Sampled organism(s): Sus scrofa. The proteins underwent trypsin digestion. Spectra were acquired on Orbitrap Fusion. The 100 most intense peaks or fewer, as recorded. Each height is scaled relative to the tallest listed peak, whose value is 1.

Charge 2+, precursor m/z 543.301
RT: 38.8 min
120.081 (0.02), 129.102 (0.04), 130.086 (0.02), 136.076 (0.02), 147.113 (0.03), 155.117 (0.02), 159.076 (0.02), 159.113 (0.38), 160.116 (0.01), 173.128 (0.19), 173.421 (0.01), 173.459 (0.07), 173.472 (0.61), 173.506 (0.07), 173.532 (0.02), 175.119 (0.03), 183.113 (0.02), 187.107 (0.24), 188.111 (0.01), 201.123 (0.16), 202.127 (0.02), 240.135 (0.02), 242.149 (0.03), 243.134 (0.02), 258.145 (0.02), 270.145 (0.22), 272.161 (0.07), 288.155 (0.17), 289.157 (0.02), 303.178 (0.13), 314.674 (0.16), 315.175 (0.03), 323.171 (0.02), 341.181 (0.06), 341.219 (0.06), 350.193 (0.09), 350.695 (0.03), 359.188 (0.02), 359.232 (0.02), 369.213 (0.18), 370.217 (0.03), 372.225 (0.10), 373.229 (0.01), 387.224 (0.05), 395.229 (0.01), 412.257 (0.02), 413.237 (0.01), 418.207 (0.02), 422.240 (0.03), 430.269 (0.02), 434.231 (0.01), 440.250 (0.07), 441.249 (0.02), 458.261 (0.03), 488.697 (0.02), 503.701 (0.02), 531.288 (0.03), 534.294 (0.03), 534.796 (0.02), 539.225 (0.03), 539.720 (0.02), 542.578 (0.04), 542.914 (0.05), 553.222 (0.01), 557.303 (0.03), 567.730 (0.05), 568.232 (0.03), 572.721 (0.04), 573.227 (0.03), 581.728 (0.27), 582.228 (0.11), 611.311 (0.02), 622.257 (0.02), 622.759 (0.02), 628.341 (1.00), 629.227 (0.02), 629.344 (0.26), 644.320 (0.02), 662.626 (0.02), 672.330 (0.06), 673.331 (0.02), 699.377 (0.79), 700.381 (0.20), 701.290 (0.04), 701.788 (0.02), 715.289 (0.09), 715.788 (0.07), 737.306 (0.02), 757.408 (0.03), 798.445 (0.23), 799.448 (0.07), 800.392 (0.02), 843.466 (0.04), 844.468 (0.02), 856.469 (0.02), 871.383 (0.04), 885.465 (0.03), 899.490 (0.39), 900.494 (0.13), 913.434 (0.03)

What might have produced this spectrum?
  SVTVAPLDAGR | secure, 99%

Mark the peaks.
175.119: y1
303.178: y3
418.207: y4
531.288: y5
628.341: y6
314.674: y6²⁺
699.377: y7
350.193: y7²⁺
798.445: y8
899.490: y9
187.107: b2
288.155: b3
387.224: b4
458.261: b5
611.311: y6-NH3
270.145: b3-H2O
369.213: b4-H2O
440.250: b5-H2O
159.113: a2
430.269: a5
534.294: precursor-H2O²⁺
173.128: int VT-CO
183.113: int VT-H2O
201.123: int VT
272.161: int TVA
160.116: a2+i
188.111: b2+i
202.127: int VT+i
289.157: b3+i
315.175: y6²⁺+i
350.695: y7²⁺+i
370.217: b4-H2O+i
441.249: b5-H2O+i
534.796: precursor-H2O²⁺+i
629.344: y6+i
700.381: y7+i
799.448: y8+i
900.494: y9+i

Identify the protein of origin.
Tenascin XB (TNXB, K7GRK7), residues 1725 to 1735 (not unique: other genes encoding it, 4).